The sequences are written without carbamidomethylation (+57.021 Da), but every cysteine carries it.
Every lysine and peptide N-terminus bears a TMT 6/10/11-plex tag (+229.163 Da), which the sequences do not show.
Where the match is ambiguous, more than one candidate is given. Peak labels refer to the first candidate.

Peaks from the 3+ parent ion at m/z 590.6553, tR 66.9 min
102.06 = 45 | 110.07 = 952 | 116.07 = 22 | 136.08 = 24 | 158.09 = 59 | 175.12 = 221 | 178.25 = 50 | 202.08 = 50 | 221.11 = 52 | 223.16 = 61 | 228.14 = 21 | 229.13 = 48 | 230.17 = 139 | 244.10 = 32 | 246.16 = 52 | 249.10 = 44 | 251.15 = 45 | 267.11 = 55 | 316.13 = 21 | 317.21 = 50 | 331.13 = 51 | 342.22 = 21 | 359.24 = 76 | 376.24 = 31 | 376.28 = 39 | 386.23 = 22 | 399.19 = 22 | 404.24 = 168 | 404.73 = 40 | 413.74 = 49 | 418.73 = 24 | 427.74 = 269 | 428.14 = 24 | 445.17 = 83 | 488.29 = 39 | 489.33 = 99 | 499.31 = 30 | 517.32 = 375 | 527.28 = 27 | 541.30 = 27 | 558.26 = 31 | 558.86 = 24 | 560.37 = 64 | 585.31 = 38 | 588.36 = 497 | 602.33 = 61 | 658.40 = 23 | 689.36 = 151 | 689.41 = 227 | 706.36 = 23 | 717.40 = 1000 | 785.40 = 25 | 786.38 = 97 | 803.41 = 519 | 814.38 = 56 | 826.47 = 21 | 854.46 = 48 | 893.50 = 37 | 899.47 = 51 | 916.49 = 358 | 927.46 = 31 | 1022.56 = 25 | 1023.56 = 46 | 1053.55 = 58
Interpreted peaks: {"175.12": "y(1) +R", "246.16": "y(2) +A", "359.24": "y(3) +I", "488.29": "y(4) +E", "602.33": "y(5) +N", "689.36": "y(6) +S", "803.41": "y(7) +N", "916.49": "y(8) +L", "1053.55": "y(9) +H", "527.28": "y(9)++", "317.21": "b(1) +S", "404.24": "b(2) +S", "517.32": "b(3) +L", "588.36": "b(4) +A", "717.40": "b(5) +E", "854.46": "b(6) +H", "427.74": "b(6)++", "541.30": "b(8)++ +LN", "706.36": "b(11)++ +SNE", "158.09": "y(1)-NH3", "229.13": "y(2)-NH3", "342.22": "y(3)-NH3", "785.40": "y(7)-H2O", "786.38": "y(7)-NH3", "899.47": "y(8)-NH3", "386.23": "b(2)-H2O", "499.31": "b(3)-H2O", "418.73": "b(6)-H2O++", "376.24": "a(2)", "489.33": "a(3)", "560.37": "a(4)", "689.41": "a(5)", "826.47": "a(6)", "202.08": "internal NS", "223.16": "internal HL-CO", "228.14": "internal LN", "244.10": "internal NE", "249.10": "internal EH-H2O", "251.15": "internal HL", "267.11": "internal EH", "316.13": "internal NSN", "331.13": "internal SNE", "445.17": "internal NSNE", "102.06": "imm. E", "110.07": "imm. H", "230.17": "tag ion"}
Match: SSLAEHLNSNEIAR (99%)
PTMs: only the fixed ones | Monoisotopic mass: 1768.9271 Da | Precursor mass error: +9.6 ppm | Bonds covered: 13 of 13 | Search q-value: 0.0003 | Source protein: PAS modulated sigma54 specific transcriptional regulator, Fis family (Dhaf_2509, B8FUC3) | Location: 66-79 | Observed mass: 1768.944 Da | Stretches of unproven order: none

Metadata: Sample: Desulfitobacterium hafniense DCB-2. Conditions of this sample: strain: DCB-2; material: cells; extract: OFF-Gel peptide fraction; fraction: 05. For digestion, trypsin was used. Acquisition details: instrument Orbitrap Fusion Lumos, fragmentation HCD.